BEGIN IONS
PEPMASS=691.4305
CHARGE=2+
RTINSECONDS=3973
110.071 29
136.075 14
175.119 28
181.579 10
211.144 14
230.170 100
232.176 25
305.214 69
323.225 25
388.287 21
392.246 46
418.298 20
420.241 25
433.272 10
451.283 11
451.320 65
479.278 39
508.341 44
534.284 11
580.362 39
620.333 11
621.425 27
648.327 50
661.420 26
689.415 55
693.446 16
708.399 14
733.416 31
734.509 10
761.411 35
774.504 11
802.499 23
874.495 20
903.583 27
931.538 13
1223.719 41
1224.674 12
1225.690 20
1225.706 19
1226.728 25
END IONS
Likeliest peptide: (+304.21)-SSPLIEK(+304.21), very high, 98%
Mods: a TMTpro tag on the N-terminus and a TMTpro tag on K7
Molecular formula: C50[13C]14H110N10[15N]4O18
Monoisotopic mass: 1380.8474 Da
Error: -0.7 ppm
Bond coverage: 5 of 6
Organism: Mus musculus
Precursor neutral mass: 1380.846 Da
Labelled peaks:
305.214  whole tag
451.320  y1
689.415  b4
392.246  b1
580.362  y2
479.278  b2
903.583  y5
661.420  a4
802.499  b5
693.446  y3
931.538  b6
451.283  a2
774.504  a5
Looks chimeric with: (+304.21)-DNNLLGK(+304.21) (2+, m/z 691.42): y2 508.341, b2 534.284, y3 621.425, b3 648.327, y4 734.509, b4 761.411, b5 874.495

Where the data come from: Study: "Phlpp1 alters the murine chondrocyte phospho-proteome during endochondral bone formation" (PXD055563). Sample from Mus musculus. The enzyme used for digestion was trypsin. Recorded on Orbitrap Fusion Lumos.